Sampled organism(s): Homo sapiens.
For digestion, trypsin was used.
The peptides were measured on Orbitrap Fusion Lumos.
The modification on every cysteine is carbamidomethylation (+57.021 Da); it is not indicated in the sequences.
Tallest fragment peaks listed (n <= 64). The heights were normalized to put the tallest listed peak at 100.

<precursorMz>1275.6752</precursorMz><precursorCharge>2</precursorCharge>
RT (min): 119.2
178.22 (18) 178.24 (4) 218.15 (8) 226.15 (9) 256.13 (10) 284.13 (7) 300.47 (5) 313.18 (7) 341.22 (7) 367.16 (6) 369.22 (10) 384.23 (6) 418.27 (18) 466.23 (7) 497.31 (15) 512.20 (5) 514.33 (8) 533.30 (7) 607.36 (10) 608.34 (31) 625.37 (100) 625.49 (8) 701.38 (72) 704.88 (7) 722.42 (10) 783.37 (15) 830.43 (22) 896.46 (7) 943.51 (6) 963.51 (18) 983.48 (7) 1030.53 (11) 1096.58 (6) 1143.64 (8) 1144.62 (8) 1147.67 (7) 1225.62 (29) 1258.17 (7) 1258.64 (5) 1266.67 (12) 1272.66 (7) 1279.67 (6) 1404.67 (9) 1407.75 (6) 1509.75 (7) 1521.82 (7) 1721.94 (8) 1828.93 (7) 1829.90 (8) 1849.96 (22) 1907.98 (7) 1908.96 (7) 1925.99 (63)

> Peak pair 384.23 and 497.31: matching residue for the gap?
The gap is 113.08, which matches leucine or isoleucine (L/I), residue mass 113.08.

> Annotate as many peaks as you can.
218.15  y2 +AK
418.27  y4 +SL
533.30  y5 +D
701.38  y7 +PA
830.43  y8 +E
943.51  y9 +L
1030.53  y10 +S
1143.64  y11 +L
1272.66  y12 +E
1828.93  y17
1925.99  y18 +P
963.51  y18 2+
226.15  b2 +KP
313.18  b3 +S
384.23  b4 +A
497.31  b5 +L
625.37  b6 +Q
722.42  b7 +P
1147.67  b11
1407.75  b13 +ME
1849.96  b17
1907.98  y18-H2O
1908.96  y18-NH3
607.36  b6-H2O
608.34  b6-NH3
1266.67  precursor-H2O 2+
256.13  int(PSA)
284.13  int(PAD)
369.22  int(PSAL)

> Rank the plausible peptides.
KPSALQPPNTLMELSLEPADSLAK
Certainty: 0.99

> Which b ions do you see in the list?
b2, b3, b4, b5, b6, b7, b11, b13 and b17.

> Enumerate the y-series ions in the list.
y2, y4, y5, y7, y8, y9, y10, y11, y12, y17 and y18.

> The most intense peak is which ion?
At m/z 625.37: b6, corresponding to the first 6 residues (KPSALQ), charge 1+.